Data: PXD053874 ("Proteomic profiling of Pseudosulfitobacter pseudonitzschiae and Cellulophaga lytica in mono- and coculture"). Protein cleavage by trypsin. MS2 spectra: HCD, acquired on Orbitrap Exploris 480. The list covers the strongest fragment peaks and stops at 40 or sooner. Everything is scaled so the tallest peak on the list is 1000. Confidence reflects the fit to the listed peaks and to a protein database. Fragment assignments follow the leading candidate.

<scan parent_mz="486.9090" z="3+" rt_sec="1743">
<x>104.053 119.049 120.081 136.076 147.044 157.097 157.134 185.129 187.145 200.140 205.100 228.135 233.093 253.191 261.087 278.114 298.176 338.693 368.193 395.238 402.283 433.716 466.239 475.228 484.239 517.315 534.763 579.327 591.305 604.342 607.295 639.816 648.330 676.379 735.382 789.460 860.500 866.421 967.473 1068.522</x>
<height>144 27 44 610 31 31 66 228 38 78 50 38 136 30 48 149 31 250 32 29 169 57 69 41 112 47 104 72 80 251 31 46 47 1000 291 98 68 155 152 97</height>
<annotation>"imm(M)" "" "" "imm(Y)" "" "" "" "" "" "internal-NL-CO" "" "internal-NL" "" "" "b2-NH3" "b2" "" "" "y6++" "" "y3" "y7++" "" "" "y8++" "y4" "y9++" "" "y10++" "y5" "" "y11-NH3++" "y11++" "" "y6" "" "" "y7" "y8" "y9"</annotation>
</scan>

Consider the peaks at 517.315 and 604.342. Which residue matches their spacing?
The separation is 87.027, consistent with serine (S) at residue mass 87.032.

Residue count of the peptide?
Residues: 12.

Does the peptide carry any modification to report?
Negative.

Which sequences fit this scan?
YNLTTMMSDVRK (almost certain)

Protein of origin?
Zinc-dependent metalloprotease (Celly_0681, F0RBB3, Cellulophaga lytica), residues 720 to 731.

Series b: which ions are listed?
b2.